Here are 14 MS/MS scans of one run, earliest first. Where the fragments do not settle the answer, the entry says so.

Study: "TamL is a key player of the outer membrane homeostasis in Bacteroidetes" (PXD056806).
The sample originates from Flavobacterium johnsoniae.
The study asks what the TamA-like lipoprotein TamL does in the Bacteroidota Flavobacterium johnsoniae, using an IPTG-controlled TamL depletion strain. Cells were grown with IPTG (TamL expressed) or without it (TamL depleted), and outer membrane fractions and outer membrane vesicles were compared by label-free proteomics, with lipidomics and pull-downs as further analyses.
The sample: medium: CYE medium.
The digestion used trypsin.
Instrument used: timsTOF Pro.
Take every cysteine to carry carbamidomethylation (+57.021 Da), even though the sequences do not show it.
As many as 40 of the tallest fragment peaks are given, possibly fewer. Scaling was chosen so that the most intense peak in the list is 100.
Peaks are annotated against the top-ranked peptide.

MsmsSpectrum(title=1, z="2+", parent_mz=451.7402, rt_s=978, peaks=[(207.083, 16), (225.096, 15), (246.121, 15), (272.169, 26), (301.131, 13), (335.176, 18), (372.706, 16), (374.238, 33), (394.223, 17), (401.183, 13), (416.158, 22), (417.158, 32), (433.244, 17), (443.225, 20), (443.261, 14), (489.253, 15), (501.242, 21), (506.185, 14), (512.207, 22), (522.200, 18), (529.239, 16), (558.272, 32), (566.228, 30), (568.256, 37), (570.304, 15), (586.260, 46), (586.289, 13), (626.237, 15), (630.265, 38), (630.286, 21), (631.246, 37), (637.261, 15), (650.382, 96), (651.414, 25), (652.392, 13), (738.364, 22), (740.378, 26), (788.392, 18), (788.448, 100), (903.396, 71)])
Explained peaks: [(301.13, "b2"), (374.24, "y3"), (416.16, "b3"), (443.23, "parent-NH3^2"), (501.24, "a4"), (512.21, "b4-NH3"), (529.24, "b4"), (738.36, "b6-H2O")]
Possible sequences:
1. WNDLLNK	65%

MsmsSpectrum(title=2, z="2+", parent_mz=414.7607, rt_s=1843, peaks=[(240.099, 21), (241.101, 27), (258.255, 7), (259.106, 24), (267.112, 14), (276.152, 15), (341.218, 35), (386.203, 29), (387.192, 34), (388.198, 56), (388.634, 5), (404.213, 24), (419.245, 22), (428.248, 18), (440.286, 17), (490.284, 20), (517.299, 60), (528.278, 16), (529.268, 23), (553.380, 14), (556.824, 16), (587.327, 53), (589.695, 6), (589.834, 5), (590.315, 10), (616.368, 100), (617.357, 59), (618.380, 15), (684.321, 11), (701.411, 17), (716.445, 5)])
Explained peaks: [(276.15, "y2"), (341.22, "int VLQ"), (386.20, "y3-H2O"), (387.19, "y3-NH3"), (404.21, "y3"), (440.29, "int VVLQ"), (517.30, "y4"), (553.38, "b5"), (616.37, "y5")]
Possible sequences:
1. LVVLQEK	95%
Mods: none; Bond coverage: 4 of 6; From protein: TonB-linked outer membrane protein, SusC/RagA family (SAMN05444388_12128, A0A1M5VZ16)

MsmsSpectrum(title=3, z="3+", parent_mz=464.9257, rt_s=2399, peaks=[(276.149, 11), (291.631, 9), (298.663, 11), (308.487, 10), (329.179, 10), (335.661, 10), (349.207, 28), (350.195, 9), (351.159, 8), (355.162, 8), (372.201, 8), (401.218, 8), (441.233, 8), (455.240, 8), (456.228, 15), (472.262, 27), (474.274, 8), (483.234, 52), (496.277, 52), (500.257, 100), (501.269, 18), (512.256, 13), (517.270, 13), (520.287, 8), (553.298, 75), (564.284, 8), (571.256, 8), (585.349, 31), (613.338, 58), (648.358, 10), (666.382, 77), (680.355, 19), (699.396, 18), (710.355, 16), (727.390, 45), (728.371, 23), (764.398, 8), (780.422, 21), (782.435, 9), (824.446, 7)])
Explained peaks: [(298.66, "b5-NH3^2"), (329.18, "int TNI"), (349.21, "y3"), (372.20, "int RTN"), (472.26, "a4"), (483.23, "b4-NH3"), (496.28, "y4"), (500.26, "b4"), (553.30, "y5"), (585.35, "a5"), (613.34, "b5"), (666.38, "y6"), (710.36, "b6-NH3"), (727.39, "b6"), (780.42, "y7")]
Possible sequences:
1. QRTNINLGFTTK	99%
Mods: none; Bond coverage: 6 of 11

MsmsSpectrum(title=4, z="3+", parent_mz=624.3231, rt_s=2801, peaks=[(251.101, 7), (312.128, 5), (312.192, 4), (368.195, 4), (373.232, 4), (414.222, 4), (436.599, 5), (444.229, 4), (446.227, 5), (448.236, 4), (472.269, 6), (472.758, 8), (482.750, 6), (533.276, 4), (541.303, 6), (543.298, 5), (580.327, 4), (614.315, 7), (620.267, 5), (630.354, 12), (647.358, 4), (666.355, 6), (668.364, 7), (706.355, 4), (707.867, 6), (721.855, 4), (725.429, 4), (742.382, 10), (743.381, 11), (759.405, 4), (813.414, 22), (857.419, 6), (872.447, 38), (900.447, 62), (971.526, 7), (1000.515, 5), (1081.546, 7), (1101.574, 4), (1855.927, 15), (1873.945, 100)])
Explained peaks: [(446.23, "int KTTD"), (541.30, "b5-H2O"), (630.35, "b6"), (742.38, "y6"), (813.41, "y7"), (872.45, "b9"), (900.45, "y8"), (971.53, "b10")]
Possible sequences:
1. IKTTDAAGNVSAYSTPFK	90%
Mods: none; Bond coverage: 5 of 17; From protein: Fibronectin, type III domain protein (Fjoh_0621, A5FMB7)

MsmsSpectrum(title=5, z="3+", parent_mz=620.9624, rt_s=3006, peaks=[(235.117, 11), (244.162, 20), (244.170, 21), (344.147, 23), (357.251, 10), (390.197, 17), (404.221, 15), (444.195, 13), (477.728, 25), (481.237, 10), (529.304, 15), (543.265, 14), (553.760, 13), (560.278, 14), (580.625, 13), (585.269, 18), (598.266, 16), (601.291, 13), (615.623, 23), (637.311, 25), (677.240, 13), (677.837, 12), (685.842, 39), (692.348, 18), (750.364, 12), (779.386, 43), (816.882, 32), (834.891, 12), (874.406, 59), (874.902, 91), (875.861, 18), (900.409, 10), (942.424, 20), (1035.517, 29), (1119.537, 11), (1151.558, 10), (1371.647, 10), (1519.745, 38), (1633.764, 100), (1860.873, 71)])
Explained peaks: [(244.16, "y2"), (344.15, "b3"), (357.25, "y3"), (390.20, "y7^2"), (477.73, "b9^2"), (481.24, "y9-NH3^2"), (529.30, "y5"), (560.28, "y11-NH3^2"), (585.27, "b11^2"), (637.31, "y12^2"), (685.84, "y13^2"), (692.35, "y6"), (750.36, "y14-H2O^2"), (779.39, "y7"), (816.88, "y15^2"), (874.41, "y16^2"), (874.90, "y16^2+i"), (1035.52, "y10"), (1119.54, "y11-NH3"), (1860.87, "parent")]
Possible sequences:
1. LDDFPHTGAQSYGDLPK	99%
Mods: none; Bond coverage: 12 of 16

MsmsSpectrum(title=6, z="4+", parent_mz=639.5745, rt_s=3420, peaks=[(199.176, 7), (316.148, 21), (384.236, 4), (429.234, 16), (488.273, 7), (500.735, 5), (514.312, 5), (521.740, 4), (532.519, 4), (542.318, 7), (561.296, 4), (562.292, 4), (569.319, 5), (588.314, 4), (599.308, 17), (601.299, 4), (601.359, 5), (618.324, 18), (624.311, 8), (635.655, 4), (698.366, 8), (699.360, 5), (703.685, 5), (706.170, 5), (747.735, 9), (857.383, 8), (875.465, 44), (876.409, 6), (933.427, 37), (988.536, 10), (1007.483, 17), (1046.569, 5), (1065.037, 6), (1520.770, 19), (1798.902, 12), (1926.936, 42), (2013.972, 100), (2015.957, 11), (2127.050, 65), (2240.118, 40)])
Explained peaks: [(316.15, "b3"), (429.23, "b4"), (542.32, "b5"), (569.32, "y4"), (698.37, "y5"), (1007.48, "y17^2"), (1520.77, "y12"), (1798.90, "y14"), (1926.94, "y16"), (2013.97, "y17"), (2127.05, "y18"), (2240.12, "y19")]
Possible sequences:
1. SDIILSGADYQHTETLLEKEHR	90%
Mods: none; Bond coverage: 8 of 21; From protein: Phytoene desaturase (SAMN05444388_10339, A0A1M5KE73)

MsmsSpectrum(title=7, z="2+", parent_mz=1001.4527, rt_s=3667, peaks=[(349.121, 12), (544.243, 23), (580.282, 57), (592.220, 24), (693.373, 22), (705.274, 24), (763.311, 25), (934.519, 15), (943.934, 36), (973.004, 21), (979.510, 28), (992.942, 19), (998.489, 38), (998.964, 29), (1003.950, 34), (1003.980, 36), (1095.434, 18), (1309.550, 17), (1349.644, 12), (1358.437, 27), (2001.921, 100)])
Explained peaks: [(580.28, "y5"), (693.37, "y6"), (763.31, "b6-H2O"), (934.52, "y8"), (992.94, "parent-NH3^2"), (1309.55, "b11"), (1349.64, "y12"), (2001.92, "parent")]
Possible sequences:
1. LTCDYQGDDLQIGFNSR	90%
Mods: only the fixed ones; Bond coverage: 4 of 16

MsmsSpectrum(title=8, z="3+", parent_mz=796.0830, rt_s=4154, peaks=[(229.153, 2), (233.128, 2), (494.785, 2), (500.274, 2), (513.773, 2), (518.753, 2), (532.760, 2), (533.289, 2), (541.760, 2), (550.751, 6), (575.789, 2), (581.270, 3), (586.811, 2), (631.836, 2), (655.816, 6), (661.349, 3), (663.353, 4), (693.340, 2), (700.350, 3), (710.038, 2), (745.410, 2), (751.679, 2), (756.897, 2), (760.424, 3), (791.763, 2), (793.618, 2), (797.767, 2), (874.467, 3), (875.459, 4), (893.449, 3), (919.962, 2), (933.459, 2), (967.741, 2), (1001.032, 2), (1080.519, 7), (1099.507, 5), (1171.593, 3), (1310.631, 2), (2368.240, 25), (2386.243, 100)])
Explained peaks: [(533.29, "y5"), (655.82, "b11-H2O^2"), (661.35, "y6"), (700.35, "b6"), (756.90, "b13^2"), (760.42, "y7"), (874.47, "y8"), (1310.63, "b11-H2O"), (2386.24, "parent")]
Possible sequences:
1. EEKEALKEEIEAINVQLSEGK	90%
Mods: none; Bond coverage: 5 of 20; From protein: Outer membrane protein beta-barrel domain-containing protein (Fjoh_1789, A5FIZ8)

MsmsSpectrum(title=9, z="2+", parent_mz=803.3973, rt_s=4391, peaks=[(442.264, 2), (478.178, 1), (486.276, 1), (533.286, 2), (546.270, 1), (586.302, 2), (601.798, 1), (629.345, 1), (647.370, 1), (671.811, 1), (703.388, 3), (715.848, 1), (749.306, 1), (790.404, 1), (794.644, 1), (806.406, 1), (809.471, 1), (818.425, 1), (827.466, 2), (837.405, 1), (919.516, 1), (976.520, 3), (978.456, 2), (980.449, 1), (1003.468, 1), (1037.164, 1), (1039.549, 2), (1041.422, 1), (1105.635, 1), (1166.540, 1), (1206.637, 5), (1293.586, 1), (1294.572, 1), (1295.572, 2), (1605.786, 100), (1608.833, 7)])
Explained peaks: [(442.26, "b4"), (533.29, "y4"), (703.39, "y6"), (818.43, "y7"), (978.46, "y8"), (1293.59, "y10"), (1605.79, "parent")]
Possible sequences:
1. KALEWCDVANMLR	90%
Mods: only the fixed ones; Bond coverage: 6 of 12; From protein: Aspartate carbamoyltransferase catalytic subunit (pyrB, A5FB79)

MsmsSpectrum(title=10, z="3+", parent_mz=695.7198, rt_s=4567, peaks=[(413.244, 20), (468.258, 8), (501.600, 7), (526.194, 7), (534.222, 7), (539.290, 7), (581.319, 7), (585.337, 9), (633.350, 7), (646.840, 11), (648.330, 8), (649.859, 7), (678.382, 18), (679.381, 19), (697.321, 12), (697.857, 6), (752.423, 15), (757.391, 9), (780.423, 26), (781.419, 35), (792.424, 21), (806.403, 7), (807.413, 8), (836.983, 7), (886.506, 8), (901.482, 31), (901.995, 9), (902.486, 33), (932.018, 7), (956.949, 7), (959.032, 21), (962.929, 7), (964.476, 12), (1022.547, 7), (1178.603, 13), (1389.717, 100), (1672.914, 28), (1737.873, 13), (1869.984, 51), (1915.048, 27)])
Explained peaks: [(413.24, "b4"), (646.84, "y12^2"), (780.42, "y15^2"), (806.40, "y8"), (901.48, "y17^2"), (1389.72, "y13"), (1672.91, "y16"), (1915.05, "y18")]
Possible sequences:
1. AVLEIGIPCVVKPLMSSSGK	90%
Mods: only the fixed ones; Bond coverage: 7 of 19; From protein: Formate-dependent phosphoribosylglycinamide formyltransferase (purT, A5FJ49)

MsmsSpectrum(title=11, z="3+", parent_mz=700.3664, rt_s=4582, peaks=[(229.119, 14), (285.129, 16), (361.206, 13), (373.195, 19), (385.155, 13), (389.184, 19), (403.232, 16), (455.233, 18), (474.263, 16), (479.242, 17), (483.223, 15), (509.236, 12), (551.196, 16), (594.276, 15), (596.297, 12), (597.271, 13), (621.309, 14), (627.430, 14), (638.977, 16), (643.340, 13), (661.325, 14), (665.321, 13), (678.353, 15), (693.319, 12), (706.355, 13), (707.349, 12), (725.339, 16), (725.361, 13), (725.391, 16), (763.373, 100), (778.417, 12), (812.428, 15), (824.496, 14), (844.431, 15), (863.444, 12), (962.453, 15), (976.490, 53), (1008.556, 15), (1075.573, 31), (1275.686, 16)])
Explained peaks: [(229.12, "b2"), (483.22, "int YFAT"), (693.32, "b6-H2O"), (706.36, "y6"), (763.37, "y7"), (976.49, "y9"), (1075.57, "y10"), (1275.69, "y12")]
Possible sequences:
1. EVYFATISIVNVGGPQNYK	90%
Mods: none; Bond coverage: 6 of 18; From protein: DUF3221 domain-containing protein (SAMN05444388_11147, A0A1M5TA85)

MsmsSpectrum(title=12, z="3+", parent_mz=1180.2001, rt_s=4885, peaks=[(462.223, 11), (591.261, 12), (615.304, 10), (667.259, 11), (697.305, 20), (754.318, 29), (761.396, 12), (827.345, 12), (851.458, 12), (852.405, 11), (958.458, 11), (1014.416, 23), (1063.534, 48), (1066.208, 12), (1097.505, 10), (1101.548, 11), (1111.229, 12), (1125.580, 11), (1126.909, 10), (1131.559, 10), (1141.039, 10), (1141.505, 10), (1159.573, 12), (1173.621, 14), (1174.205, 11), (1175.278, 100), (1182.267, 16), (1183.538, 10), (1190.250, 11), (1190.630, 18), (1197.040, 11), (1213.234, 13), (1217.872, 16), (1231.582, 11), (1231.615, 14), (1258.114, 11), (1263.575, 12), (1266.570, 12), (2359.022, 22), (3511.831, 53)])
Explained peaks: [(462.22, "b3"), (591.26, "b4"), (697.31, "y5"), (754.32, "b5"), (1014.42, "b7"), (1063.53, "y9"), (1174.21, "parent-H2O^3")]
Possible sequences:
1. QWFEYPYPAATNVAGNEGGMEYPGIVFCGWK	60%

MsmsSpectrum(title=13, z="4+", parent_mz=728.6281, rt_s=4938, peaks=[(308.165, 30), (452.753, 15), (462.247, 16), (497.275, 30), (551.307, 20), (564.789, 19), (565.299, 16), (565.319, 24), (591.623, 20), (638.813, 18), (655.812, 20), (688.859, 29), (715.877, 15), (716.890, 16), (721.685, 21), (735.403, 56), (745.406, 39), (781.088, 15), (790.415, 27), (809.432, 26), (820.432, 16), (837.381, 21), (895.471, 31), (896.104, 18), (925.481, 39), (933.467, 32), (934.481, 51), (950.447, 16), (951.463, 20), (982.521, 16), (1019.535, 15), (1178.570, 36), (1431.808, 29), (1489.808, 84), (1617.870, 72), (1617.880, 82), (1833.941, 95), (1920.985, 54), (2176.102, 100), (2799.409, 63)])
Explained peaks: [(497.28, "y13^3"), (565.32, "y10-H2O^2"), (688.86, "y12^2"), (745.41, "y13^2"), (837.38, "b7"), (933.47, "b16^2"), (950.45, "b8"), (1178.57, "b10"), (1489.81, "y13")]
Possible sequences:
1. LDEVDHQILDMLIDNTRVPFTDIAK	90%
Mods: none; Bond coverage: 6 of 24; From protein: Transcriptional regulator (BKM63_18305, A0A1B2U4Y1)

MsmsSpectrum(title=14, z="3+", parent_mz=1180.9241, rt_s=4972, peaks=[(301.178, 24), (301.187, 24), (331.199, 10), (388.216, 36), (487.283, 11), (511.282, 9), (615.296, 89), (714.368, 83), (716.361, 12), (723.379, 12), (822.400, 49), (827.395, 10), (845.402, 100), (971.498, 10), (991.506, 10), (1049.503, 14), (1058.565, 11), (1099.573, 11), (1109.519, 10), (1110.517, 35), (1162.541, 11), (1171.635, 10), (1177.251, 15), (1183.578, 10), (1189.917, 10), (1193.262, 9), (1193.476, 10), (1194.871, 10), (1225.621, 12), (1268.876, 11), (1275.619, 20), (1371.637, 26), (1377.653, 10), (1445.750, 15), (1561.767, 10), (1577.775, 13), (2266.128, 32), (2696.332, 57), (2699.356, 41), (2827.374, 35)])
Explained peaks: [(301.19, "y3"), (388.22, "y4"), (487.28, "y5"), (511.28, "int PVSLN"), (615.30, "b6"), (714.37, "b7"), (822.40, "y8"), (827.40, "b8-H2O"), (845.40, "b8"), (1109.52, "y11"), (1162.54, "b11"), (1275.62, "b12"), (1371.64, "y13"), (1445.75, "b14"), (2266.13, "y22"), (2696.33, "y26"), (2827.37, "y27")]
Possible sequences:
1. AVSDEIVMPYGIAVDPVSLNVYVTDAGDYVSPGK	90%
Mods: none; Bond coverage: 12 of 33; From protein: Hypothetical lipoprotein (Fjoh_1874, A5FIR7)